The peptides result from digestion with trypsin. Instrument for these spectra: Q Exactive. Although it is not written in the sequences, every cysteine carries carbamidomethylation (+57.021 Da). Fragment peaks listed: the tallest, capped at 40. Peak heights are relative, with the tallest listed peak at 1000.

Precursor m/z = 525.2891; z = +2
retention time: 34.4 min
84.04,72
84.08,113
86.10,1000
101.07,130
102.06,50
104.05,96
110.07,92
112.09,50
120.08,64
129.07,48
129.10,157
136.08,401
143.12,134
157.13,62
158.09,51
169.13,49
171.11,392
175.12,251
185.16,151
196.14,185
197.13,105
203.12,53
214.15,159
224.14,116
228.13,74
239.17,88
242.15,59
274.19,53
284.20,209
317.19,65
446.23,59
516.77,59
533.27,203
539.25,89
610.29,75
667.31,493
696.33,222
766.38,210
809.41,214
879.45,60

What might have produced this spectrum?
VALVGAGYSGR - secure, 99%

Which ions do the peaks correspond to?
175.12 is y1 | 539.25 is y5 | 610.29 is y6 | 667.31 is y7 | 766.38 is y8 | 171.11 is b2 | 284.20 is b3 | 158.09 is y1-NH3 | 143.12 is a2 | 516.77 is p-NH3²⁺ | 101.07 is internal GA-CO | 129.07 is internal GA | 228.13 is internal VGA | 86.10 is imm. L/I | 112.09 is imm. R-NH3 | 136.08 is imm. Y

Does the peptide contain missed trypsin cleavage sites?
The peptide contains none.

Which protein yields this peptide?
Oxidoreductase domain protein (NITMOv2_3407, A0A0K2GG17), residues 20 to 30.

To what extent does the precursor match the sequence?
m/z calculated: 525.2905. Resulting error: -2.8 ppm.